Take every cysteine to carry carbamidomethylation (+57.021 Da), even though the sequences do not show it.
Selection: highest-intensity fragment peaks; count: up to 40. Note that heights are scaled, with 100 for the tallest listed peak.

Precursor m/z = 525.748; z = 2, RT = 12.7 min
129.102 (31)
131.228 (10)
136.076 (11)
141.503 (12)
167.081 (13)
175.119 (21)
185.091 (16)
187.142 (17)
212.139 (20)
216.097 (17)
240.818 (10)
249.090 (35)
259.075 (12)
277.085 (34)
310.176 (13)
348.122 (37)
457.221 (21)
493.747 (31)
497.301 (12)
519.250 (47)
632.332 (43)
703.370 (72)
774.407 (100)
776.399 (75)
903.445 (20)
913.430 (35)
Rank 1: M[+15.9949]EAALNTER
Match confidence: secure, 99%
Mods: oxidation on M1
Matched intensity: 61%
Cleavages seen: 6 of 8
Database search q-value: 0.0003
Neutral mass: 1049.481 Da
Order not fixed by the main ion series: N6-E8
Fragment ions:
129.102 (31) unknown
131.228 (10) unknown
136.076 (11) unknown
141.503 (12) unknown
167.081 (13) unknown
175.119 (21) y1
185.091 (16) unknown
187.142 (17) unknown
212.139 (20) unknown
216.097 (17) int NT
240.818 (10) unknown
249.090 (35) a2
259.075 (12) b2-H2O
277.085 (34) b2
310.176 (13) unknown
348.122 (37) b3
457.221 (21) unknown
493.747 (31) prec-CH4SO²⁺
497.301 (12) unknown
519.250 (47) y4
632.332 (43) y5
703.370 (72) y6
774.407 (100) y7
776.399 (75) unknown
903.445 (20) y8
913.430 (35) unknown

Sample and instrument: The sample was taken from Caenorhabditis elegans. Recorded for this sample: material: embryos; treatment: heat stress (26 °C); extract: GFP-Trap immunoprecipitation. Proteins were subjected to digestion with trypsin. Which instrument and fragmentation? Orbitrap Exploris 480 and HCD.